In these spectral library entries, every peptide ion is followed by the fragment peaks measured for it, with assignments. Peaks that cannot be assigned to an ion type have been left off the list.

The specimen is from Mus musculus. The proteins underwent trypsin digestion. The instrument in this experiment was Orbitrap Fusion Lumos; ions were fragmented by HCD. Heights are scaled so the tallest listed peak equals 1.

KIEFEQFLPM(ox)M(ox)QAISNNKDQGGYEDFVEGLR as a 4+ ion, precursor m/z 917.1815
175.118: I = 0.07 y1;
245.094: I = 0.18 int. PM(ox);
345.222: I = 0.18 y3;
371.227: I = 0.05 b3;
392.128: I = 0.13 int. PM(ox)M(ox);
405.175: I = 0.08 int. FEQ;
474.264: I = 0.14 y4;
518.294: I = 0.04 b4;
520.186: I = 0.16 int. PM(ox)M(ox)Q;
573.332: I = 0.15 y5;
591.223: I = 0.15 int. PM(ox)M(ox)QA;
647.337: I = 0.09 b5;
676.312: I = 0.05 y12-H2O++;
704.306: I = 0.15 int. PM(ox)M(ox)QAI;
720.399: I = 0.28 y6;
775.393: I = 0.21 b6;
806.880: I = 0.06 y14++;
813.384: I = 0.06 b13++;
835.424: I = 0.30 y7;
863.899: I = 0.06 y15++;
864.400: I = 0.08 y15++ 13C;
877.726: I = 0.29 y23+++;
894.462: I = 0.05 a7;
904.448: I = 0.06 b7-H2O;
920.920: I = 0.07 y16++;
922.460: I = 0.36 b7;
955.426: I = 0.06 y17-H2O++;
955.925: I = 0.09 y17-NH3++;
964.445: I = 0.53 y17++;
1007.549: I = 0.19 a8;
1012.465: I = 0.06 y18-NH3++;
1017.531: I = 0.07 b8-H2O;
1018.525: I = 0.11 b8-NH3;
1020.977: I = 0.32 y18++;
1035.543: I = 1.00 b8;
1056.495: I = 0.27 y19++;
1111.516: I = 0.05 y20-H2O++;
1112.012: I = 0.12 y20-NH3++;
1120.524: I = 0.09 y20++;
1127.528: I = 0.10 y9;
1162.038: I = 0.09 y21-CH4SO++;
1184.548: I = 0.18 y10;
1194.042: I = 0.09 y21++;
1241.570: I = 0.42 y11;
1279.631: I = 0.06 b10;
1284.084: I = 0.15 y23-CH4SO++;
1316.085: I = 0.09 y23++;
1352.605: I = 0.10 y12-NH3;
1369.629: I = 0.27 y12;
1484.655: I = 0.33 y13;
1612.743: I = 0.05 y14;
1927.866: I = 0.07 y17
Probability correct: 99%

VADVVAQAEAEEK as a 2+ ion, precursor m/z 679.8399
147.112: I = 0.16 y1;
171.111: I = 0.22 b2;
286.138: I = 0.80 b3;
299.168: I = 0.15 int. VAQ;
357.212: I = 0.32 a4;
385.207: I = 0.28 b4;
405.195: I = 0.19 y3;
605.274: I = 0.18 y5;
786.359: I = 0.17 y7-H2O;
875.403: I = 1.00 y8;
974.473: I = 0.86 y9;
1188.570: I = 0.31 y11
Probability correct: 99%

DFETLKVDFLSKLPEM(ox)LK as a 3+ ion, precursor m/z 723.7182
183.148: I = 0.15 int. LP-CO;
211.143: I = 0.08 int. LP;
216.133: I = 0.22 int. SK;
235.106: I = 0.76 a2;
242.185: I = 0.06 y2-H2O;
263.101: I = 0.29 b2;
374.136: I = 0.11 b3-H2O;
392.144: I = 0.13 b3;
407.230: I = 0.10 y3;
475.180: I = 0.14 b4-H2O;
487.219: I = 0.08 int. LPEM(ox);
490.264: I = 0.06 int. KVDF;
493.190: I = 0.12 b4;
569.327: I = 0.49 y5-CH4SO;
588.264: I = 0.12 b5-H2O;
606.275: I = 0.08 b5;
611.345: I = 0.06 y10++;
633.324: I = 1.00 y5;
682.410: I = 0.21 y6-CH4SO;
702.386: I = 0.11 prec-CH4SO+++;
717.716: I = 0.06 prec-H2O+++;
718.391: I = 0.08 y12++;
746.408: I = 0.42 y6;
750.441: I = 0.07 y13-CH4SO++;
750.942: I = 0.07 y13-CH4SO++ 13C;
759.911: I = 0.07 b13-H2O++;
768.915: I = 0.08 b13++;
782.440: I = 0.11 y13++;
782.942: I = 0.13 y13++ 13C;
810.504: I = 0.06 y7-CH4SO;
815.433: I = 0.08 b7-H2O;
833.436: I = 0.14 b7;
838.982: I = 0.07 y14++;
839.483: I = 0.09 y14++ 13C;
857.505: I = 0.07 y15-CH4SO++;
874.502: I = 0.14 y7;
889.504: I = 0.14 y15++;
897.535: I = 0.18 y8-CH4SO;
922.026: I = 0.08 y16-CH4SO++;
948.461: I = 0.22 b8;
954.025: I = 0.09 y16++;
961.533: I = 0.29 y8;
1095.529: I = 0.18 b9;
1208.613: I = 0.07 b10;
1209.616: I = 0.08 b10 13C;
1272.713: I = 0.06 y11-CH4SO;
1295.648: I = 0.06 b11
Probability correct: 99%

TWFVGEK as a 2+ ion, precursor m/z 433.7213
120.080: I = 0.14 imm F;
129.101: I = 0.32 y1-H2O;
130.085: I = 0.14 y1-NH3;
147.112: I = 0.28 y1;
159.091: I = 0.73 imm W;
258.144: I = 0.15 y2-H2O;
260.138: I = 1.00 a2;
276.154: I = 0.12 y2;
286.138: I = 0.05 int. VGE;
288.133: I = 0.34 b2;
304.164: I = 0.16 int. FVG;
315.165: I = 0.05 y3-H2O;
333.175: I = 0.82 y3;
374.685: I = 0.09 y6-NH3++;
579.311: I = 0.98 y5;
765.388: I = 0.11 y6
Probability correct: 95%

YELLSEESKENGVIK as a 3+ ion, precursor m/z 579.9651
147.112: I = 0.15 y1;
189.085: I = 0.05 int. SE-CO;
199.179: I = 0.26 int. LL-CO;
201.121: I = 0.04 int. LS;
215.138: I = 0.16 int. EL-CO;
217.081: I = 0.08 int. SE;
227.174: I = 0.12 int. LL;
243.133: I = 0.12 int. EL;
260.195: I = 0.22 y2;
265.117: I = 1.00 a2;
293.112: I = 0.63 b2;
314.205: I = 0.07 int. LLS;
346.123: I = 0.11 int. SEE;
406.195: I = 0.09 b3;
416.286: I = 0.06 y4;
493.265: I = 0.04 y9-H2O++;
530.326: I = 0.13 y5;
566.793: I = 0.10 y10++;
601.305: I = 0.09 y11-H2O++;
610.309: I = 0.51 y11++;
657.843: I = 0.05 y12-H2O++;
659.370: I = 0.14 y6;
666.851: I = 0.52 y12++;
723.392: I = 0.44 y13++;
778.908: I = 0.14 y14-H2O++;
787.466: I = 0.08 y7;
787.912: I = 0.11 y14++;
874.494: I = 0.27 y8;
1003.535: I = 0.24 y9;
1132.577: I = 0.15 y10;
1219.612: I = 0.38 y11;
1332.690: I = 0.04 y12
Probability correct: 99%

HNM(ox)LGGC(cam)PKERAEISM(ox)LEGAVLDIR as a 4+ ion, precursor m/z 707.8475
175.118: I = 0.08 y1;
252.108: I = 0.12 b2;
288.201: I = 0.91 y2;
516.311: I = 0.25 y4;
566.265: I = 0.11 b15+++;
615.275: I = 0.21 b16+++;
615.378: I = 0.27 y5;
615.612: I = 0.26 b16+++ 13C;
652.966: I = 0.08 b17+++;
686.414: I = 0.12 y6;
691.846: I = 0.13 prec-CH4SO++++;
743.436: I = 1.00 y7;
748.834: I = 0.13 b13++;
786.299: I = 0.11 b7;
805.377: I = 0.21 b14++;
848.888: I = 0.09 b15++;
849.396: I = 0.13 b15++ 13C;
872.475: I = 0.42 y8;
922.412: I = 0.23 b16++;
973.520: I = 0.08 y17++
Probability correct: 99%